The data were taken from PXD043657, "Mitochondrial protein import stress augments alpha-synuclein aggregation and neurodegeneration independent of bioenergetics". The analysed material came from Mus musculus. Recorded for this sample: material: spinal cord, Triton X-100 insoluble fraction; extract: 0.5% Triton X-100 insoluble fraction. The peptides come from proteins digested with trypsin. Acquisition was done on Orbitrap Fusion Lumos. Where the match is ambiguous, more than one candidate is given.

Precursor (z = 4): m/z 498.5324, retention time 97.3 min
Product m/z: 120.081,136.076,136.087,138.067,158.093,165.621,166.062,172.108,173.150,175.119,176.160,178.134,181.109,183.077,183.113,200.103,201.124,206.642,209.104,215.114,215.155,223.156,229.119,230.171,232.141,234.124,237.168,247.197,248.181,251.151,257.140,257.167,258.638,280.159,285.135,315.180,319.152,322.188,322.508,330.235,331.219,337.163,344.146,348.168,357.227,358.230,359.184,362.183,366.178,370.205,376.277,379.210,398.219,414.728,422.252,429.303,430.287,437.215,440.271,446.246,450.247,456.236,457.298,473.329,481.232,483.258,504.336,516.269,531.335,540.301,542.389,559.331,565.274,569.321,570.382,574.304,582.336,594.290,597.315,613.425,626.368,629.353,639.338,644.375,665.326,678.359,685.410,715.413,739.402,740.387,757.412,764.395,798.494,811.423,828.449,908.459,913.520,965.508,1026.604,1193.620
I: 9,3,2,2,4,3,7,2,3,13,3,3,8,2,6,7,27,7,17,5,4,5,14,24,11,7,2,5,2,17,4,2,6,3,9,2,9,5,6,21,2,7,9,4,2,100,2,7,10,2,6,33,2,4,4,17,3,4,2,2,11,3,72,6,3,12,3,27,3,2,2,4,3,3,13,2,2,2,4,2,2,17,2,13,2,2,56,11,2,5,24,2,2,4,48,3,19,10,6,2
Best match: (+229.16)-QVLDIDLHAQIHFGR (99%)
Modified residues: a TMT 6/10/11-plex tag on the N-terminus; Formula: C87[13C]4H144N25[15N]O24; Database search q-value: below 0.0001; Protein's organism: Mus musculus; Residues the ladder does not order: none
Explained peaks: 120.081 imm F | 158.093 y1-NH3 | 172.108 AQ-CO internal | 175.119 y1 | 181.109 HA-CO internal | 200.103 AQ internal | 201.124 LD-CO internal | 209.104 HA internal | 215.114 y2-NH3 | 223.156 LH-CO internal | 229.119 LD internal | 230.171 intact tag | 232.141 y2 | 251.151 LH internal | 257.140 HF-CO internal | 258.638 y4++ | 285.135 HF internal | 315.180 y5++ | 322.188 LHA internal | 322.508 y8+++ | 330.235 a1 | 337.163 HAQ internal | 344.146 DID internal | 358.230 b1 | 362.183 y3-NH3 | 366.178 DLH internal | 379.210 y3 | 398.219 IHF internal | 414.728 y7++ | 429.303 a2 | 437.215 DLHA internal | 440.271 b2-NH3 | 450.247 LHAQ internal | 457.298 b2 | 483.258 y8++ | 516.269 y4 | 542.389 a3 | 570.382 b3 | 582.336 b8++ | 597.315 y10++ | 629.353 y5 | 685.410 b4 | 740.387 y6-NH3 | 757.412 y6 | 798.494 b5 | 811.423 y7-NH3 | 828.449 y7 | 913.520 b6 | 965.508 y8 | 1026.604 b7 | 1193.620 y10